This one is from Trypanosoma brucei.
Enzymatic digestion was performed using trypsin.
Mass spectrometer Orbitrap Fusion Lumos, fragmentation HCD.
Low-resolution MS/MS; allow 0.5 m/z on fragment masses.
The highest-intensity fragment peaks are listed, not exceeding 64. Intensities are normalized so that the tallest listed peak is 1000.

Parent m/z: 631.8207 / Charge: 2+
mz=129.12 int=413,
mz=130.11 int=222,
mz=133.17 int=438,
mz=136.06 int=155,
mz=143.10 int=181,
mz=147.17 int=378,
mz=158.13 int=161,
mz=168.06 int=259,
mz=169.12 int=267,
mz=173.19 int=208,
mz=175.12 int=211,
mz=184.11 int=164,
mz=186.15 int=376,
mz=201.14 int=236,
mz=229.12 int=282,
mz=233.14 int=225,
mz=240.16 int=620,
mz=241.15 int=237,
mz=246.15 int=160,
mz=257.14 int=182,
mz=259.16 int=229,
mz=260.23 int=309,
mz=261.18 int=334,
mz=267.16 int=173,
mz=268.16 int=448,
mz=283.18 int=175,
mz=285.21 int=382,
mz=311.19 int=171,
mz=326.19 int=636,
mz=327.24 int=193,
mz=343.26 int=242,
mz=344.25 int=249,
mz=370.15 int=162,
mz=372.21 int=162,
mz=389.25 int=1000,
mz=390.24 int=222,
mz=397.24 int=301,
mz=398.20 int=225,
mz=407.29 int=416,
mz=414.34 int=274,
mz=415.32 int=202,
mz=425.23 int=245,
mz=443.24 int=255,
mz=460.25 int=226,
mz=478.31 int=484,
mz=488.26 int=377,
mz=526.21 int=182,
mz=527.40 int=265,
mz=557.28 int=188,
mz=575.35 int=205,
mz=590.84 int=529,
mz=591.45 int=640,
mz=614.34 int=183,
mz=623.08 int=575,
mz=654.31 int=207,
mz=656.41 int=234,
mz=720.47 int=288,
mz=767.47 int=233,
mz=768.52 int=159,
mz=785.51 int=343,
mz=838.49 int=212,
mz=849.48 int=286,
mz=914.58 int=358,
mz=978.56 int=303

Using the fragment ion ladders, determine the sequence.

Neutral precursor mass: 1261.627 Da, from m/z 631.8207 at charge 2+.

y ladder, read from the C-terminal end, beginning with water plus a proton (19.018):
y1 147.17: +128.15 = K/Q
y2 260.23: +113.06 = L/I
y3 407.29: +147.06 = maybe F, or M(+15.99)
y4 478.31: +71.02 = A
y5 591.45: +113.14 = L/I
y6 720.47: +129.02 = E
y7 849.48: +129.01 = E
y8 978.56: +129.08 = E
Last y ion to MH+: 284.07 = a gap that may be F + H, or H + M(+15.99), or K/Q + R (this step gives no order)

Reading the b ions from the N-terminus, with a proton (1.007) as the start:
b2 186.15: +185.14 = a gap that may be A + N, or G + K/Q (this step gives no order)
b3 285.21: +99.06 = V
b4 414.34: +129.13 = E
b(n) 785.51: +371.17 = an unread stretch

What the steps support is (185.14 Da)VEEELA(147.06 Da)L(K/Q); they leave the rest open. I and L are not distinguished.

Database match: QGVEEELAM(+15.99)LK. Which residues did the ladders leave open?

- QG: calculated 185.080, observed 185.14
- M(+15.99): calculated 147.035, observed 147.06
Calculated mass 1261.622 Da; observed 1261.627 Da.

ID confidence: almost certain, 99%
Marked peaks:
129.12	y1-H2O+
147.17	y1+
158.13	a2+
168.06	b2-H2O+
169.12	b2-NH3+
186.15	b2+
257.14	a3+
260.23	y2+
267.16	b3-H2O+
268.16	b3-NH3+
285.21	b3+
389.25	y3-H2O+
397.24	b4-NH3+
407.29	y3+
414.34	b4+
425.23	y7++
460.25	y4-H2O+
478.31	y4+
526.21	b5-NH3+
591.45	y5+
623.08	precursor-H2O++
654.31	b6-H2O+
720.47	y6+
767.47	b7-H2O+
785.51	b7+
838.49	b8-H2O+
849.48	y7+
978.56	y8+